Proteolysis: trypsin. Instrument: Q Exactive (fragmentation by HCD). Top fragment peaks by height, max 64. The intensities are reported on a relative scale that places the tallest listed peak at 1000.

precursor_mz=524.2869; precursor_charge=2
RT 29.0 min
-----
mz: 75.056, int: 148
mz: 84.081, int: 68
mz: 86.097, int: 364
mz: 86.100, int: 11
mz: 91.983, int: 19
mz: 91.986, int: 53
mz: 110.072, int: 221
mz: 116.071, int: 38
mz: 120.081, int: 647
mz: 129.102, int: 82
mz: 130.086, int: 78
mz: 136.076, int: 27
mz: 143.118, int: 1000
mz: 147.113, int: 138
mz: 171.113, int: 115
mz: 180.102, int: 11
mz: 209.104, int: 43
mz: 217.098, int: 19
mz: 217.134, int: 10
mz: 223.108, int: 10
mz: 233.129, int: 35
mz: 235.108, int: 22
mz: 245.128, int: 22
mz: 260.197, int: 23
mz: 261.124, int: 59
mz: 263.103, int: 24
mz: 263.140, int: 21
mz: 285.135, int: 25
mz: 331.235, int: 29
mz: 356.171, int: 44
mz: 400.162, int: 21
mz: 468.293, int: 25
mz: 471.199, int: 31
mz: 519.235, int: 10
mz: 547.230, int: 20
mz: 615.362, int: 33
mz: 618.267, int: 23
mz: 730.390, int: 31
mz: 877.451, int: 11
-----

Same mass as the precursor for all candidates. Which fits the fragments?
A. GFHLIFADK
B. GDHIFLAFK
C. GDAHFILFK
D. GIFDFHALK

Choice D, GIFDFHALK.

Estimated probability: 99%
Peak labels: y1 (147.113); y2 (260.197); y3 (331.235); y4 (468.293); y5 (615.362); y6 (730.390); y7 (877.451); b2 (171.113); y1-H2O (129.102); y1-NH3 (130.086); a2 (143.118); internal-HA (209.104); internal-FD-CO (235.108); internal-FD (263.103); internal-FH (285.135); internal-FHA (356.171); internal-DFH (400.162); internal-DFHA (471.199); internal-FDFH (547.230); imm. K-NH3 (84.081); imm. L/I (86.097); imm. H (110.072); imm. F (120.081)